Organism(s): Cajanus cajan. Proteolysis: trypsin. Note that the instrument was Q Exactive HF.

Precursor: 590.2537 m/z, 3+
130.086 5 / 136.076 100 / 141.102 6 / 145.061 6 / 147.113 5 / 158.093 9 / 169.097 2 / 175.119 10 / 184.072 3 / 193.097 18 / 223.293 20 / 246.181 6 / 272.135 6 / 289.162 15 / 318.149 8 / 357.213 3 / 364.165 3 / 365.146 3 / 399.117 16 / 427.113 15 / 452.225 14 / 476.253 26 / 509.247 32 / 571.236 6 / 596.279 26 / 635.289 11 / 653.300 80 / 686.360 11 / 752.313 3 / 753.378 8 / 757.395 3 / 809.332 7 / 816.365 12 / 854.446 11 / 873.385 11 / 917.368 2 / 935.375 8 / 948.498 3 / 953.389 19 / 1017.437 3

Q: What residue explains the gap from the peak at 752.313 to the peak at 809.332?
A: A gap of 57.019 fits glycine (G), residue mass 57.021.

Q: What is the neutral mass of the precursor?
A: Taking the proton mass 1.00728 off the m/z and then multiplying by 3 gives 1767.739 Da.

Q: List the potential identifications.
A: KEDSEYGSGYGSGYGGR (prob. 99%)

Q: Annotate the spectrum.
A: 136.076: immonium Y; 145.061: internal GS; 158.093: y1-NH3; 175.119: y1; 272.135: y3-NH3; 289.162: y3; 318.149: y7-H2O²⁺; 365.146: internal YGSG; 452.225: y4; 509.247: y5; 571.236: b5-H2O; 596.279: y6; 635.289: y7-H2O; 653.300: y7; 752.313: b6; 809.332: b7; 816.365: y8; 873.385: y9; 935.375: b9-H2O; 953.389: b9; 1017.437: y11